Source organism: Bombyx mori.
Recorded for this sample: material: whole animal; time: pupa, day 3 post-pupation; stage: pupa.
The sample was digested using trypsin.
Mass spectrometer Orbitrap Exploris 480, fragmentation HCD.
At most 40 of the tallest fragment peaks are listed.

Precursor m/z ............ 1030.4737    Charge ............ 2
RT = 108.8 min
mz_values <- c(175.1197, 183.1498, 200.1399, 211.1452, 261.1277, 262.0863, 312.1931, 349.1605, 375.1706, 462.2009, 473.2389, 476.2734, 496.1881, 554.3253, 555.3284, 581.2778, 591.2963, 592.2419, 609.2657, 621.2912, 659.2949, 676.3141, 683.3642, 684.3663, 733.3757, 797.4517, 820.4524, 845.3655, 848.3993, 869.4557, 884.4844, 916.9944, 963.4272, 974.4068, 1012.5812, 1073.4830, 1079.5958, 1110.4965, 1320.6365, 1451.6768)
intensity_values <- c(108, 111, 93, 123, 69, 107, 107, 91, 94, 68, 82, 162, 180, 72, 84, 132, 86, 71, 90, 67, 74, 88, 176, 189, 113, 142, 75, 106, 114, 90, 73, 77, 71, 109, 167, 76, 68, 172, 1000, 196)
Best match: FSNM[Oxidation]LMPIFDDAADEVTK - high
Modifications: oxidation on M4
Elemental formula: C90H138N20O31S2
Error: +2.4 ppm
Matched intensity: 60%
Source protein: Thioredoxin domain-containing protein (A0A8R2AG19)
Organism: Bombyx mori
Order taken from the database: F1-M4, P7-I8, E15-K18
Ions assigned: 1320.6365 is y12 | 1451.6768 is y13 | 496.1881 is b4 | 1110.4965 is y10 | 476.2734 is y4 | 581.2778 is a5 | 211.1452 is internal PI | 848.3993 is y8 | 733.3757 is y7 | 183.1498 is internal PI-CO | 262.0863 is internal NM[Oxidation] | 375.1706 is internal NM[Oxidation]L | 609.2657 is b5 | 676.3141 is b6-CH4SO | 591.2963 is y5 | 473.2389 is internal PIFD | 592.2419 is b5-NH3 | 963.4272 is y9 | 261.1277 is internal M[Oxidation]L | 462.2009 is internal SNM[Oxidation]L